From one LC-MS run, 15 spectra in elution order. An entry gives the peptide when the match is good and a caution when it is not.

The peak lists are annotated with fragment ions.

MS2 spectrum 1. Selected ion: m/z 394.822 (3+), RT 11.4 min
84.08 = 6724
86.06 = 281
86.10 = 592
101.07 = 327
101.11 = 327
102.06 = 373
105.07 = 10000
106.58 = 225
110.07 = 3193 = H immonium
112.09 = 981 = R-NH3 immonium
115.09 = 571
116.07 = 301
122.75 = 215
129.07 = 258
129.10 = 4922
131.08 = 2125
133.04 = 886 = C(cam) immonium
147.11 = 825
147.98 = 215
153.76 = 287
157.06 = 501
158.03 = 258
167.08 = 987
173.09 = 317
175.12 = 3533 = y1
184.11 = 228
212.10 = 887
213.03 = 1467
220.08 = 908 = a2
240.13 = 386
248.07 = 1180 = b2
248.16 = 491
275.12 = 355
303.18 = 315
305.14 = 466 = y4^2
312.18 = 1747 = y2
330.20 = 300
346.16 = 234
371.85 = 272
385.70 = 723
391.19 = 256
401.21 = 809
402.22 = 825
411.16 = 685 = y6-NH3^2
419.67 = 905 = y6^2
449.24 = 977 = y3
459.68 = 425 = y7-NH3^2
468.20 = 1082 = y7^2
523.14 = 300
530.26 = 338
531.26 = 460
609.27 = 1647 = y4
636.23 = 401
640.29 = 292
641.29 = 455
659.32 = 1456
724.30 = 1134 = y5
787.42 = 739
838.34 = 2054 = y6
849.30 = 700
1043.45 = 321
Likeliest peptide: SC(+57.02)PNDC(+57.02)HHR (confidence 99%)

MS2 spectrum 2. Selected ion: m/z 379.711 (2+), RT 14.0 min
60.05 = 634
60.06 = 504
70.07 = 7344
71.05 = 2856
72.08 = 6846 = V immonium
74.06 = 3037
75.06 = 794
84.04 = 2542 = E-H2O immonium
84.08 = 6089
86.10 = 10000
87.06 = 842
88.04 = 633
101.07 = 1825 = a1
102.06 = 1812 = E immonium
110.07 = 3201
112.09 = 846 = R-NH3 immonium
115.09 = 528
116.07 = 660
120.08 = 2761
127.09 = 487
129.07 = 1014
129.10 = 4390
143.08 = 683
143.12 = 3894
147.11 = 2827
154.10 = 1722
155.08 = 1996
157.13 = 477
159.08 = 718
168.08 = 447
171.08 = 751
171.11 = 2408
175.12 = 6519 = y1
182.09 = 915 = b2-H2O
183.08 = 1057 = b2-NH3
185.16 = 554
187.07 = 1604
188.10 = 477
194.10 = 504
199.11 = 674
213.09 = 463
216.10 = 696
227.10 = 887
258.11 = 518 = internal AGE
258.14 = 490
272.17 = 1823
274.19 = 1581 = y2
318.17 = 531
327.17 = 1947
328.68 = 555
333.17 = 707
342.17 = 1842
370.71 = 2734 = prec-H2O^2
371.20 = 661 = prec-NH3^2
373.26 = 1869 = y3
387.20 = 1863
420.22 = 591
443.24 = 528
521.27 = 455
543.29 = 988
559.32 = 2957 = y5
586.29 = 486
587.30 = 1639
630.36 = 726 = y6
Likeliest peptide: QAGEVVR (confidence 80%)

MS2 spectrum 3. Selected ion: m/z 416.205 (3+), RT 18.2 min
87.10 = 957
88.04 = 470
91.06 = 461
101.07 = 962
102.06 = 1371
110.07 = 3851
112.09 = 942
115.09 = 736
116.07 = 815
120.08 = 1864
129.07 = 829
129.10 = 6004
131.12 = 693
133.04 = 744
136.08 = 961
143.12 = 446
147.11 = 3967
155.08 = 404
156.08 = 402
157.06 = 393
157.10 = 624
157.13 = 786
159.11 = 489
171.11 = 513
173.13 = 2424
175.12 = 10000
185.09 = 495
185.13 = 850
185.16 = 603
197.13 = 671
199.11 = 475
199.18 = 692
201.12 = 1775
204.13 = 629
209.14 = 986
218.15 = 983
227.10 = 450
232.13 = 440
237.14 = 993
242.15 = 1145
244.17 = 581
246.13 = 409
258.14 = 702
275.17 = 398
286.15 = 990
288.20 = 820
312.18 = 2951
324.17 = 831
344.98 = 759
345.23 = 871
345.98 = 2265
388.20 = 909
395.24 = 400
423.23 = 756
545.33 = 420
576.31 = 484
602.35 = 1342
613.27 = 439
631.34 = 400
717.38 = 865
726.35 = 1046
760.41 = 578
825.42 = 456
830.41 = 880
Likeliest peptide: unidentified

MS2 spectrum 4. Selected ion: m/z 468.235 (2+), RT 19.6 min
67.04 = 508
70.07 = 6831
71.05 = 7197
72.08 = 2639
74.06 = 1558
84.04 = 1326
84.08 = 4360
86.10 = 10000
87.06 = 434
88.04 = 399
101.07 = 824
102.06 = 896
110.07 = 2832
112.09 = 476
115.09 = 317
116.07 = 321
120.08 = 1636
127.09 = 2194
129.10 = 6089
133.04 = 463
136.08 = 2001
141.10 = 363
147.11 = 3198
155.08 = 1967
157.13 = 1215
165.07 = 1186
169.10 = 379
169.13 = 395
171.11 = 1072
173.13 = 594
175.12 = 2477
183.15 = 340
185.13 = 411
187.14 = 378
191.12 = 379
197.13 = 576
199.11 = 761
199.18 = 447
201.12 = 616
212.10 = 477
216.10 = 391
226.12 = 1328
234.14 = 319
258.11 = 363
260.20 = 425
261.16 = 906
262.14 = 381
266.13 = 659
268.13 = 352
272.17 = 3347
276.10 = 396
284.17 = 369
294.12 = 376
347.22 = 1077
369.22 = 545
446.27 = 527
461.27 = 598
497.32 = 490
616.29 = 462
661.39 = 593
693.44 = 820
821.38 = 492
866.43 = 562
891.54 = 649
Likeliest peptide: no reliable match

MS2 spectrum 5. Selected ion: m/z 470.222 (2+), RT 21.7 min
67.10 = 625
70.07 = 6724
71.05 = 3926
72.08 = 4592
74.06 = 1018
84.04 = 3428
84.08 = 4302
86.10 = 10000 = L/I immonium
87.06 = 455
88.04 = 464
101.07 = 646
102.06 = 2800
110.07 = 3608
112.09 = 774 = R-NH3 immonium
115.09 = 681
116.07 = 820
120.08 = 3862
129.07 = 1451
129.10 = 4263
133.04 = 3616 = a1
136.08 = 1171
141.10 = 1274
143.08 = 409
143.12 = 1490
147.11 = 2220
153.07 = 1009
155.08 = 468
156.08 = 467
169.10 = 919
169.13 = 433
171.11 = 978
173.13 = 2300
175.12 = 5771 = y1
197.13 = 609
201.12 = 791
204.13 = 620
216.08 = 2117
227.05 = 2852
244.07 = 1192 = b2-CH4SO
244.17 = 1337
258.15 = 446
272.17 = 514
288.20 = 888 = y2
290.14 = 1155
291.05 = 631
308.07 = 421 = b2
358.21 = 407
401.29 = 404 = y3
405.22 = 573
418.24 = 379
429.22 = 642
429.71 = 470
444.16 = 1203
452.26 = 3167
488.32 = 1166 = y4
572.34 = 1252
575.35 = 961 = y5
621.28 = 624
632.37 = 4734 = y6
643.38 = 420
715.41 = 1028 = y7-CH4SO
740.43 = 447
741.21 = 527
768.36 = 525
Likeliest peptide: C(+57.02)M(+15.99)GSSLLR (confidence 90%)

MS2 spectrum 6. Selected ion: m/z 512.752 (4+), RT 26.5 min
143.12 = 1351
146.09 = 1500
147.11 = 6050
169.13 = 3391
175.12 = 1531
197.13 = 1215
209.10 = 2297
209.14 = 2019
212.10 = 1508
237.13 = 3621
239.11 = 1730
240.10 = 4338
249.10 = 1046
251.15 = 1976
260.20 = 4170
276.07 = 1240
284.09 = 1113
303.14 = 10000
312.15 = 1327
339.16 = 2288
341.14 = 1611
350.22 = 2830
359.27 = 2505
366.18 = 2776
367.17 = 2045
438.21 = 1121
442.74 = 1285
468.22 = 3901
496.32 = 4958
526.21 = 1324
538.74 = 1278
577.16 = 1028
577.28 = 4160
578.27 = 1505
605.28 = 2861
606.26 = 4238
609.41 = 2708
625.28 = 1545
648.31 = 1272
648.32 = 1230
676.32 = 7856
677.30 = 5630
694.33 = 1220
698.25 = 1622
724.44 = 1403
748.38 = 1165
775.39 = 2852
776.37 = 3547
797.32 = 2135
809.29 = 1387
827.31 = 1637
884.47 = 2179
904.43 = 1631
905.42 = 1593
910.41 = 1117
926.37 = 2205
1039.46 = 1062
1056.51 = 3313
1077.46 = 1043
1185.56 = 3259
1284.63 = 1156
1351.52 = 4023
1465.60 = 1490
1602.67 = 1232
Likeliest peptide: unassigned

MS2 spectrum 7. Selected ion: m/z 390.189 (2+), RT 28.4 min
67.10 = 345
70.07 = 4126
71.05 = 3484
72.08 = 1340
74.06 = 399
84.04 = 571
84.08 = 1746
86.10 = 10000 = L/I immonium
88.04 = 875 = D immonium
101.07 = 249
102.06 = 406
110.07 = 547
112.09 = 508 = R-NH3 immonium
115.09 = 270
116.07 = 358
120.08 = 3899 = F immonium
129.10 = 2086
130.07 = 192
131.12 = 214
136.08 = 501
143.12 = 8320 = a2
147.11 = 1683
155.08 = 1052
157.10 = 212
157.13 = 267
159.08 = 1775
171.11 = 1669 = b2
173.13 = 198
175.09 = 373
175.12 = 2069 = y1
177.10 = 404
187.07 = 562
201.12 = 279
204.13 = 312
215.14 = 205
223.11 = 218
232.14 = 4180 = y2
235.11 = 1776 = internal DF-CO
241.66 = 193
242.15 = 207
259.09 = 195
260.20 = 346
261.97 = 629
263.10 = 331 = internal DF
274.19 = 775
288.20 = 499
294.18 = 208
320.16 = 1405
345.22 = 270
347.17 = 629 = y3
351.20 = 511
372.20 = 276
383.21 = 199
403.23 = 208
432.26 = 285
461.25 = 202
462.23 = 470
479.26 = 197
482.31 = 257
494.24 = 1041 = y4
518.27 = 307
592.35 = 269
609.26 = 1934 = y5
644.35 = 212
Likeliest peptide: GLDFDGR (confidence 70%)

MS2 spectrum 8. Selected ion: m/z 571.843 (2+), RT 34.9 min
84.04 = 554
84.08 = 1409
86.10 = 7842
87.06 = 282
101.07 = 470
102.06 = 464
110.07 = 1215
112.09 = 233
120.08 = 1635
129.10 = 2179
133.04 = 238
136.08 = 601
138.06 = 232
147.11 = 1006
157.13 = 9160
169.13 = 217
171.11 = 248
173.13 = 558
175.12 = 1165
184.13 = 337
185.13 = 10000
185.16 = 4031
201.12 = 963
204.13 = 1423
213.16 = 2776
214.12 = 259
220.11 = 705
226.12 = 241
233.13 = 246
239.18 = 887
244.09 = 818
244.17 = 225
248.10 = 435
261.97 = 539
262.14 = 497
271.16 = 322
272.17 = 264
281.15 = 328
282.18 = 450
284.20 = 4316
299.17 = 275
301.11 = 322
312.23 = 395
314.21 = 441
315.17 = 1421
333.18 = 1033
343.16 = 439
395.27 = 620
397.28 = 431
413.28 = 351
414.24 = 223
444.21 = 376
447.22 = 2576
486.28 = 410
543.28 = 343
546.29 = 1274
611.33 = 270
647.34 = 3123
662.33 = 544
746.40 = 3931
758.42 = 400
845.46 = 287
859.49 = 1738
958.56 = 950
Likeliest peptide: no reliable match

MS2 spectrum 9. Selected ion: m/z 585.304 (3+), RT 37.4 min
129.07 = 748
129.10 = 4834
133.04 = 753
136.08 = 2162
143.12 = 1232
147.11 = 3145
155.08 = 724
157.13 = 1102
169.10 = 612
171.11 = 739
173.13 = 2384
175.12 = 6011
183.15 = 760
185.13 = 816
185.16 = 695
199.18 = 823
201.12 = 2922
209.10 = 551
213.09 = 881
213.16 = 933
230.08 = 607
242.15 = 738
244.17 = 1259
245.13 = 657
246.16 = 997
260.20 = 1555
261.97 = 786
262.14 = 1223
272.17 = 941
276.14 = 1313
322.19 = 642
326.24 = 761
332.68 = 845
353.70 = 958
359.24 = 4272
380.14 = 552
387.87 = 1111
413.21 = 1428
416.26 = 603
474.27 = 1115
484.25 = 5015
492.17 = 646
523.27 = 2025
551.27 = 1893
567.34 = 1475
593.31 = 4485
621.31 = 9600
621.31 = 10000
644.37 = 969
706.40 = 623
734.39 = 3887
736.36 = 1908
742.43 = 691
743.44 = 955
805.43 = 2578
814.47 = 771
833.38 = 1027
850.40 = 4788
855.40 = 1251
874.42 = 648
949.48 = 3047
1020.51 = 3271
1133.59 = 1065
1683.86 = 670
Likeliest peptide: not identified

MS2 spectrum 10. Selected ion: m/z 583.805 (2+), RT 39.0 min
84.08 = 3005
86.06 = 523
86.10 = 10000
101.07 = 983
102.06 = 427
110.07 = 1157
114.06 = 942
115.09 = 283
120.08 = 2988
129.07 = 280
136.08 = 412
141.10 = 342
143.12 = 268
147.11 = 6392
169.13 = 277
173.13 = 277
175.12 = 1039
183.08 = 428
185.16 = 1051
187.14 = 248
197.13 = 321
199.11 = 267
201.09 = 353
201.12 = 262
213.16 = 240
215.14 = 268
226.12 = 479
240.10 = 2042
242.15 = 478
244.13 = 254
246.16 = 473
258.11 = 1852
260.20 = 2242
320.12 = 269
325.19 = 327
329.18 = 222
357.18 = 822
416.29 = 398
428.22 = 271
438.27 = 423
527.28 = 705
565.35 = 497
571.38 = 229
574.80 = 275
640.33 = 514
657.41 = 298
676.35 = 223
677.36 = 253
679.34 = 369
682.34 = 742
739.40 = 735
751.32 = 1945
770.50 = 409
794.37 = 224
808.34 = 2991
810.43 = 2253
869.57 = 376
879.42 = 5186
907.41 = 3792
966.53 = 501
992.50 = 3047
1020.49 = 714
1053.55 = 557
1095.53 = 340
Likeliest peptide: unknown

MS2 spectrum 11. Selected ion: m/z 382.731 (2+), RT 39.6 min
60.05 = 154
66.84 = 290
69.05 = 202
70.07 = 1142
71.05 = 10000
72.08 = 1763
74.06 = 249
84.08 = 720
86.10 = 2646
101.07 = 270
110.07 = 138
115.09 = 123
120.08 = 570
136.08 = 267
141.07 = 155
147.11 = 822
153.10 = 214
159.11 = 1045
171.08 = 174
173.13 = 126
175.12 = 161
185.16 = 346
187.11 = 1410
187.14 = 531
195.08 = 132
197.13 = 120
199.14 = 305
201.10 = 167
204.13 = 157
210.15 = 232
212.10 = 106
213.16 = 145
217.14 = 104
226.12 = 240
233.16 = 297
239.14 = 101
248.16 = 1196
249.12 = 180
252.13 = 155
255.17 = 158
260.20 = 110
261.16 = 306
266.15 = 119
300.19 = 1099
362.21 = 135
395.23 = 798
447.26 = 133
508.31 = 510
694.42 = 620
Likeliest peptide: no reliable match

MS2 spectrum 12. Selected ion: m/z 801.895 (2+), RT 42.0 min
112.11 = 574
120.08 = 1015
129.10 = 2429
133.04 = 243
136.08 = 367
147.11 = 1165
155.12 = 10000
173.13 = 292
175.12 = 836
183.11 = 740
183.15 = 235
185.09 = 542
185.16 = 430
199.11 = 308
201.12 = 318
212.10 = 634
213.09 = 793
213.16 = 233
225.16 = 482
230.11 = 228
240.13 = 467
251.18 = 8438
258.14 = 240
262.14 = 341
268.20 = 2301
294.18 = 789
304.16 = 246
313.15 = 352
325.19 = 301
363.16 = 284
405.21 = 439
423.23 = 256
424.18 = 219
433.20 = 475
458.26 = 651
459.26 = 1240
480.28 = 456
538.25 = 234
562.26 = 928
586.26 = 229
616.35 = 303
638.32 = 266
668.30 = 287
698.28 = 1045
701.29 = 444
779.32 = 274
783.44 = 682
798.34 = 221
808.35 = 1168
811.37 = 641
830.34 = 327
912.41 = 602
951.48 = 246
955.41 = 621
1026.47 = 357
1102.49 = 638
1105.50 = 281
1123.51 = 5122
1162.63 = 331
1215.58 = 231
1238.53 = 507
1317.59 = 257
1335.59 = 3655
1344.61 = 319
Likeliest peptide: none found

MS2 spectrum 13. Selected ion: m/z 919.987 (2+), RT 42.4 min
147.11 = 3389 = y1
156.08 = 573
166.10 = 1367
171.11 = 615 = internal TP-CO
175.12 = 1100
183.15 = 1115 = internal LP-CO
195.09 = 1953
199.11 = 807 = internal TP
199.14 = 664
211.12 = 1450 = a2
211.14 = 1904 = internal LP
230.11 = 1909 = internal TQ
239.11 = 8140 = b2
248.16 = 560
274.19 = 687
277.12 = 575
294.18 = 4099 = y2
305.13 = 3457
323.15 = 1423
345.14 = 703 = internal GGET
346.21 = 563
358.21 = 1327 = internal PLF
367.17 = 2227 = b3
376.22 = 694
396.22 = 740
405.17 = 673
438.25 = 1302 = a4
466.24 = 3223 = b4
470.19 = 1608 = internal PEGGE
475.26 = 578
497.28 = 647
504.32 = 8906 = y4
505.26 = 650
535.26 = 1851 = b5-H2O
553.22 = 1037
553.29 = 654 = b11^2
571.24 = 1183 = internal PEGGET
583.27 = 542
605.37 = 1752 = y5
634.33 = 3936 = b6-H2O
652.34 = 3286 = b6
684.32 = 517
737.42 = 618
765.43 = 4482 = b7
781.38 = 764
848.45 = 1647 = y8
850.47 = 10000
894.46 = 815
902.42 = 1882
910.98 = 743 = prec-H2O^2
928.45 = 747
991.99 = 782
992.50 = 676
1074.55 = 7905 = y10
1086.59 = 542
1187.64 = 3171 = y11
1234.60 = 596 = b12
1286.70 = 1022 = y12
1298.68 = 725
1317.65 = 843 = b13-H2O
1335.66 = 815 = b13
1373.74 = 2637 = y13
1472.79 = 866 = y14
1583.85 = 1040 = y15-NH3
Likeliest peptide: HTQVSVLPEGGETPLFK (confidence 99%)

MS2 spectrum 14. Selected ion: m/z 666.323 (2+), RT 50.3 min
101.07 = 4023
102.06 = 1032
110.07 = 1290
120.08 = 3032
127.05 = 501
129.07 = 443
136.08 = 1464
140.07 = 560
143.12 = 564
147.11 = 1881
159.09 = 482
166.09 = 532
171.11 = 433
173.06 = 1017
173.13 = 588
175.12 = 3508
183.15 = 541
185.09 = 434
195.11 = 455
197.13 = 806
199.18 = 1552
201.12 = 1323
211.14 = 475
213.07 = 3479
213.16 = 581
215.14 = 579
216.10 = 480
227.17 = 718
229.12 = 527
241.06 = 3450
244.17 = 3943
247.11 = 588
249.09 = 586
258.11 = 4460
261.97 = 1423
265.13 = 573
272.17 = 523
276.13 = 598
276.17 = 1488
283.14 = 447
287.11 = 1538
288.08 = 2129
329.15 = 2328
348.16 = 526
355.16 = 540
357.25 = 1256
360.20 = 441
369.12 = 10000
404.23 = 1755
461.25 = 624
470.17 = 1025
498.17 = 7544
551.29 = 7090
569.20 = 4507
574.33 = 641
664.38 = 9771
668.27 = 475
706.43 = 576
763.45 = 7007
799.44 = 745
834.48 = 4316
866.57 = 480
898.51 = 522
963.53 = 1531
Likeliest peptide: no peptide assigned

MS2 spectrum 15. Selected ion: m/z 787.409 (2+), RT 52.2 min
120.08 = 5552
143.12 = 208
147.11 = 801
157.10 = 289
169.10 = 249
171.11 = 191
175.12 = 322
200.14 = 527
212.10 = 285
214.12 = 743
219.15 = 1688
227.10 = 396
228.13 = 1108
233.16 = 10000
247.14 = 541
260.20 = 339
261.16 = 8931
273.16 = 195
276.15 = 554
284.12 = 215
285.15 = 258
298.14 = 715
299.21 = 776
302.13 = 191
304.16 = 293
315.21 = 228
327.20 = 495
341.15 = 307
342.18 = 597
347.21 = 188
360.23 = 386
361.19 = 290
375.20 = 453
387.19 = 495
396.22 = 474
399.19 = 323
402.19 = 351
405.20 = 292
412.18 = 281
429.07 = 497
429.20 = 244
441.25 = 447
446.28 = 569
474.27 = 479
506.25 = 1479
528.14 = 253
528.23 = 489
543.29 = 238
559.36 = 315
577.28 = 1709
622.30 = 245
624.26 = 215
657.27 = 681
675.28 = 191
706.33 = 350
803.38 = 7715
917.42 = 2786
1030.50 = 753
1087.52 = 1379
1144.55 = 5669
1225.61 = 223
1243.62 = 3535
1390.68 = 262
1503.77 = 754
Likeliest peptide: unknown

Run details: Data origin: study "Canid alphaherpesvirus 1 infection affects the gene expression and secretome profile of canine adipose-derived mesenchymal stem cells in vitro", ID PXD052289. Material from Canis lupus familiaris was analysed. Experimental condition: material: secretome (conditioned medium) of adipose-derived mesenchymal stem cells; medium: DMEM low glucose. Proteolysis was carried out with trypsin. The mass spectrometer was Q Exactive Plus.